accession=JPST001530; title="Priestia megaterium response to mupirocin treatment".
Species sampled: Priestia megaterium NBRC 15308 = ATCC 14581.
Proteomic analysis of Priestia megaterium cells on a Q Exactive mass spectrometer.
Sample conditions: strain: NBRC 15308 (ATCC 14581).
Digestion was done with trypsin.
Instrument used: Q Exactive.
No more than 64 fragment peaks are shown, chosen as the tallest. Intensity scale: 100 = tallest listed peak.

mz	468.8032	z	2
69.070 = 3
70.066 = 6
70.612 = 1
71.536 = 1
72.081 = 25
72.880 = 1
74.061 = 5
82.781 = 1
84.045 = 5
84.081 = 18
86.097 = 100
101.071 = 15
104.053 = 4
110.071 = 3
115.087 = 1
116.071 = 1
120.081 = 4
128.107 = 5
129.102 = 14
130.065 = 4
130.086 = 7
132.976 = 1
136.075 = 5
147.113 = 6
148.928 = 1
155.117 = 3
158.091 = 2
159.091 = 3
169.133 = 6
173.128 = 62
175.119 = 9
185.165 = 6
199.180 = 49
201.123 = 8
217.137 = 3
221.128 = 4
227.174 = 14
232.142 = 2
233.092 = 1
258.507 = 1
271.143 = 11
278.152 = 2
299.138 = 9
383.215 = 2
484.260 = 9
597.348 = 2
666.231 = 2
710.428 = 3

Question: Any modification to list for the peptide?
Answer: No, none.

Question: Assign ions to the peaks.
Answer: y1+ = 175.119, y3+ = 383.215, y4+ = 484.260, y5+ = 597.348, y6+ = 710.428, b2+ = 227.174, y1-NH3+ = 158.091, a2+ = 199.180, immonium T = 74.061, immonium L/I = 86.097, immonium H = 110.071

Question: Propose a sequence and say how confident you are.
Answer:
- LILLTAHR: confident

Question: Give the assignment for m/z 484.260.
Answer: Peak at m/z 484.260, assigned y4+: the last 4 residues (TAHR), charge 1+.

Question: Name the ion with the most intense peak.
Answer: That peak, m/z 86.097, is immonium L/I: the immonium ion of leucine or isoleucine.